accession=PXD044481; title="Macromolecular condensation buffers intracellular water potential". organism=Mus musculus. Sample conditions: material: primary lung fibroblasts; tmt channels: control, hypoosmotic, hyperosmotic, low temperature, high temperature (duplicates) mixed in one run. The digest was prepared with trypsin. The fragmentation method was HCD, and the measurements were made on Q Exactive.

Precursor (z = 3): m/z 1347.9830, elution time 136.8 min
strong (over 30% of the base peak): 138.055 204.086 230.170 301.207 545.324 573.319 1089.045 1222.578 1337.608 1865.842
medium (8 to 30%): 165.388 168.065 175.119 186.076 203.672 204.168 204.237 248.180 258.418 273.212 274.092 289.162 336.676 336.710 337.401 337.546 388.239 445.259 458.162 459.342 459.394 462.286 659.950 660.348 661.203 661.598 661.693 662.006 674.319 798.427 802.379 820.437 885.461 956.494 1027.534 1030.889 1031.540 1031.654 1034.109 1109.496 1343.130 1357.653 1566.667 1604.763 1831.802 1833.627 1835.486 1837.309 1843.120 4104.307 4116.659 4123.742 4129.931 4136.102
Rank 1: [TMT6plex]-ASGQPQSAAASGDK[TMT6plex]AFEDWLNDDLGSYQGAQENR (firm)
Mods: a TMT 6/10/11-plex tag on the N-terminus and a TMT 6/10/11-plex tag on K14
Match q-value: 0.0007
Protein: ADP-ribosylation factor GTPase-activating protein 1 (Arfgap1, Q9EPJ9)
Residues: 149-182
Neutral mass: 4040.927 Da
Order not shown by the fragments: P5-Q6, A10-D13, K14-E17, W19-L20, N21-D22, G25-Y27, G29-E32
Interpreted peaks:
m/z 175.119: y_1
m/z 230.170: intact tag
m/z 273.212: a_1
m/z 289.162: y_2
m/z 301.207: b_1
m/z 388.239: b_2
m/z 445.259: b_3
m/z 545.324: a_4
m/z 573.319: b_4
m/z 674.319: y_6
m/z 798.427: b_6
m/z 802.379: y_7
m/z 885.461: b_7
m/z 956.494: b_8
m/z 1027.534: b_9
m/z 1031.540: b_17++
m/z 1089.045: b_18++
m/z 1109.496: y_10
m/z 1222.578: y_11
m/z 1337.608: y_12
m/z 1343.130: y_21++
m/z 1357.653: b_13
m/z 1566.667: y_14
m/z 1865.842: y_16